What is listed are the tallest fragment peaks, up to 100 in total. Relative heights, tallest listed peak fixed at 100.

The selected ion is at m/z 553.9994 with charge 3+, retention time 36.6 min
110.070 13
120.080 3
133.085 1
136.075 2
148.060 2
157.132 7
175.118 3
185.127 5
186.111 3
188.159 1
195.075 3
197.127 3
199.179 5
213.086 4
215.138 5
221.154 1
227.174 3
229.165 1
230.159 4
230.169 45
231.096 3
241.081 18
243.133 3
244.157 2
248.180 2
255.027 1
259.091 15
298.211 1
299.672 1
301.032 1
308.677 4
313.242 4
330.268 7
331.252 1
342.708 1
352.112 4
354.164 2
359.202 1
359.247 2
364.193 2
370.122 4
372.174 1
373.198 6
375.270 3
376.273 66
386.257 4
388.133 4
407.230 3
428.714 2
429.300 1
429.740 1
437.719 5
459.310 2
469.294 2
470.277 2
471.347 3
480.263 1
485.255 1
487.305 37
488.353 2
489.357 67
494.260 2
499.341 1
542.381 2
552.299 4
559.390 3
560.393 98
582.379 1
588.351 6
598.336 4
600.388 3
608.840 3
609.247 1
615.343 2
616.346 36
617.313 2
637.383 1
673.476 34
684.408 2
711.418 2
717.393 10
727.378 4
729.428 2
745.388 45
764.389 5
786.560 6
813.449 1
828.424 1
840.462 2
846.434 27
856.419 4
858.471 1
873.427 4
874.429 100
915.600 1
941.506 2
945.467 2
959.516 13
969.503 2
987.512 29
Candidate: K[TMT6plex]EEEELIALK[TMT6plex] (prob. 0.90)
Modified residues: a TMT 6/10/11-plex tag on K1 and a TMT 6/10/11-plex tag on K10; Formula: C69[13C]8H132N14[15N]2O23; Monoisotopic mass: 1658.9860 Da; Error: -5.8 ppm; Intensity explained: 86%; Neutral mass: 1658.976 Da; Order taken from the database: K1-E2
Assignments: b5 874.43, y3 560.39, y2 489.36, y1 376.27, whole tag 230.17, b4 745.39, b2 487.31, b3 616.35, y4 673.48, b6 987.51, a5 846.43, internal-EE-H2O 241.08, internal-EE 259.09, a6 959.52, a4 717.39, a1 330.27, internal-IA-CO 157.13, y5 786.56, a3 588.35, b4++ 373.20, b5++ 437.72, internal-LI-CO 199.18, internal-EL-CO 215.14, internal-IA 185.13, b5-H2O 856.42, b3++ 308.68, internal-EEE-H2O 370.12, internal-EEE 388.13, b3-H2O 598.34, b4-H2O 727.38, internal-EE-CO 231.10, y2-H2O 471.35, internal-EL 243.13, internal-LI 227.17, b6++ 494.26, b2-NH3 470.28, b4-H2O++ 364.19, y3-H2O 542.38, b2++ 244.16, b6-H2O 969.50, b2-H2O 469.29, a2 459.31, b5-H2O++ 428.71, y1-NH3 359.25, internal-EEL-H2O 354.16, y6 915.60, b6-H2O++ 485.26, b3-H2O++ 299.67, internal-LIA 298.21, internal-EEL 372.17

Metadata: They suggest casein labelled with tandem mass tags (TMT) and measured in four runs, possibly as a method or standard test. Protease used: trypsin. Spectra were acquired by HCD fragmentation.